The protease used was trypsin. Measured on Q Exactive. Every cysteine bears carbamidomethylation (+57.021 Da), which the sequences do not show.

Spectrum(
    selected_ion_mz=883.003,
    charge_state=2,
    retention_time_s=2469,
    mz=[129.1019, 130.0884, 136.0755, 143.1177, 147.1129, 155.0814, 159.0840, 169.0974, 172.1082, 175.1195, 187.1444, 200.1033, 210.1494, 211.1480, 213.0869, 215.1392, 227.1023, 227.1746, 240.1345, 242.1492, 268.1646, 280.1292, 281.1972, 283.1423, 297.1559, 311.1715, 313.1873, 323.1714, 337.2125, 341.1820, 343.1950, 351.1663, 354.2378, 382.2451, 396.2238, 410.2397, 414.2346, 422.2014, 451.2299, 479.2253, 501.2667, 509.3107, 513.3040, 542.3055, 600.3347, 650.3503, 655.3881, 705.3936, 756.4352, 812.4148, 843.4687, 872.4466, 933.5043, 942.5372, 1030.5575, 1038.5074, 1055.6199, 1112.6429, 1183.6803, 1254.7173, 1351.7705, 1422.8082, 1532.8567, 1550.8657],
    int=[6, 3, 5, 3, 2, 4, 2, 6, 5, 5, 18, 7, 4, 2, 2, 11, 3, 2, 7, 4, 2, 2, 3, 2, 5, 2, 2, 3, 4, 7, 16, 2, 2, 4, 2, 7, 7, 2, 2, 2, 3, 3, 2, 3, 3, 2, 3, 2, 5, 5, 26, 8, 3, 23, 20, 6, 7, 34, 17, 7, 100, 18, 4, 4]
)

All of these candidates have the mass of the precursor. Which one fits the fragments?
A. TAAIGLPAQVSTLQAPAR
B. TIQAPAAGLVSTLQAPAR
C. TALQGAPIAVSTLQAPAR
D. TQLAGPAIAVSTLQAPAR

Pick B, TIQAPAAGLVSTLQAPAR.

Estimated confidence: 99%
What each peak is: 169.0974 is internal AP; 172.1082 is internal QA-CO; 175.1195 is y1; 187.1444 is a2; 200.1033 is internal QA; 215.1392 is b2; 240.1345 is internal APA; 242.1492 is internal IQ; 297.1559 is internal QAP; 311.1715 is internal APAA; 313.1873 is internal IQA; 343.1950 is b3; 396.2238 is b4-H2O; 410.2397 is internal IQAP; 414.2346 is b4; 509.3107 is internal PAAGLV; 542.3055 is y5; 655.3881 is y6; 756.4352 is y7; 843.4687 is y8; 942.5372 is y9; 1055.6199 is y10; 1112.6429 is y11; 1183.6803 is y12; 1254.7173 is y13; 1351.7705 is b14; 1422.8082 is b15; 1532.8567 is y16-H2O; 1550.8657 is y16